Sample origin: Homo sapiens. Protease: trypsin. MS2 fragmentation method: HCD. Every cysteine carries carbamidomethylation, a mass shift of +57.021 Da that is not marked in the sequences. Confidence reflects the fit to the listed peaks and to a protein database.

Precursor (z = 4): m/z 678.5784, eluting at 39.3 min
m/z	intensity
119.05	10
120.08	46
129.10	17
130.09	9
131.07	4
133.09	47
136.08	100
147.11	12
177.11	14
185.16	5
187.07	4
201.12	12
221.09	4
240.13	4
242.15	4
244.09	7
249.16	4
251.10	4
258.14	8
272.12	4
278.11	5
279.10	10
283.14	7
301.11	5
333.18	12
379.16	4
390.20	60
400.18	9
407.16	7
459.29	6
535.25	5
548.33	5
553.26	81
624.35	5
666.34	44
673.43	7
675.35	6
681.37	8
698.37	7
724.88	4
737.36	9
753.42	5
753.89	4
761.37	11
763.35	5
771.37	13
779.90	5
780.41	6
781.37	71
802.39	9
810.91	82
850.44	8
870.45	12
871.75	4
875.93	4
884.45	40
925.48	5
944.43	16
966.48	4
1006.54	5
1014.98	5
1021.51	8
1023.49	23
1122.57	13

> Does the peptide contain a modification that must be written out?
No modification to report.

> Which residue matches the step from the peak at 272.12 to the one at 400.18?
For a gap of 128.06, the match is glutamine (Q), with residue mass 128.06.

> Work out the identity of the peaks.
147.11: y1, 333.18: y3, 390.20: y4, 553.26: y5, 666.34: y6, 781.37: y7, 944.43: y8, 771.37: y20+++, 272.12: b3, 400.18: b4, 737.36: b7, 850.44: b8, 1006.54: b9, 624.35: b11++, 681.37: b12++, 724.88: b13++, 810.91: b15++, 884.45: b16++, 1023.49: b18++, 130.09: y1-NH3, 258.14: y2-H2O, 535.25: y5-H2O, 763.35: y7-H2O, 802.39: b15-NH3++, 875.93: b16-NH3++, 1014.98: b18-NH3++, 129.10: a2, 187.07: int. GE, 201.12: int. VT, 221.09: int. YG, 242.15: int. IQ, 244.09: int. DQ, 251.10: int. YD-CO, 278.11: int. YGG, 279.10: int. YD, 301.11: int. GDQ, 407.16: int. SGDF, 120.08: F immonium, 136.08: Y immonium

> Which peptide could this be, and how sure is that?
VGDQVTHIRIQNSGDFYDLYGGEK
Probability: 99%

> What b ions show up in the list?
b3, b4, b7, b8, b9, b11, b12, b13, b15, b16 and b18.

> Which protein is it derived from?
Tyrosine-protein phosphatase non-receptor type 6 (PTPN6, P29350), residues 45 to 68.